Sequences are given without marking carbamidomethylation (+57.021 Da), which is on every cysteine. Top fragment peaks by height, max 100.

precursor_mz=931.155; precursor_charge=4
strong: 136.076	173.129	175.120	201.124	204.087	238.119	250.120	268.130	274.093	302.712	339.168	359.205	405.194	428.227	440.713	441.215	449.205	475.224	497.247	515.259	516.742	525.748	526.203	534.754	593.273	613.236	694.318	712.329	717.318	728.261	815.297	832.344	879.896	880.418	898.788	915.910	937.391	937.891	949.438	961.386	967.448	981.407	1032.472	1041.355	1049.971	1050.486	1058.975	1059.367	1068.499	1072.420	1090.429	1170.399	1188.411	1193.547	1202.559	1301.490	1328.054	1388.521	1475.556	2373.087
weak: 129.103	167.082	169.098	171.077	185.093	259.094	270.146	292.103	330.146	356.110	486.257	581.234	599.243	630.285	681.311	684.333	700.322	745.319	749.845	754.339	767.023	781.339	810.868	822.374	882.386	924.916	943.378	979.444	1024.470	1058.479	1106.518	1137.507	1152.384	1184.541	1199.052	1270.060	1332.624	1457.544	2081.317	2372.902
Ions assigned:
175.120,y1 +R
359.205,y3 +PS
526.203,y4 +S(ph)
613.236,y5 +S
728.261,y6 +D
815.297,y7 +S
1059.367,y9 +ED
1188.411,y10 +E
1301.490,y11 +L
1388.521,y12 +S
1475.556,y13 +S
937.391,y17^2
599.243,b6
712.329,b7 +L
405.194,b8^2 +P
880.418,b9 +A
440.713,b9^2
967.448,b10 +S
1068.499,b11 +T
534.754,b11^2
924.916,b19^2
428.227,y4-H3PO4
515.259,y5-H3PO4
630.285,y6-H3PO4
717.318,y7-H3PO4
832.344,y8-H3PO4
961.386,y9-H3PO4
1041.355,y9-H2O
1090.429,y10-H3PO4
1170.399,y10-H2O
1457.544,y13-H2O
581.234,b6-H2O
694.318,b7-H2O
949.438,b10-H2O
475.224,b10-H2O^2
1050.486,b11-H2O
525.748,b11-H2O^2
749.845,b15-H2O^2
915.910,b19-H2O^2
1058.479,b22-H2O^2
684.333,a7
167.082,PS-H2O internal
169.098,PA internal
173.129,SL-CO internal
185.093,PS internal
201.124,SL internal
259.094,EE internal
449.205,TPSY internal
486.257,PTSLS internal
136.076,imm. Y
441.215,b9^2 iso1
937.891,y17^2 iso1
1058.975,b22-H2O^2 iso1
Possible sequences: {"GEHSSTLPASTPSYTSGTSPTSLSSLEEDSDSS(ph)PSR": "secure, 98%"}
Calculated mass: 3720.5800 Da
Matched intensity: 70%
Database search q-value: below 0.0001
Taxon: Homo sapiens

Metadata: Derived from Homo sapiens. The proteins underwent trypsin digestion. MS instrument: Q Exactive HF | fragmentation: HCD.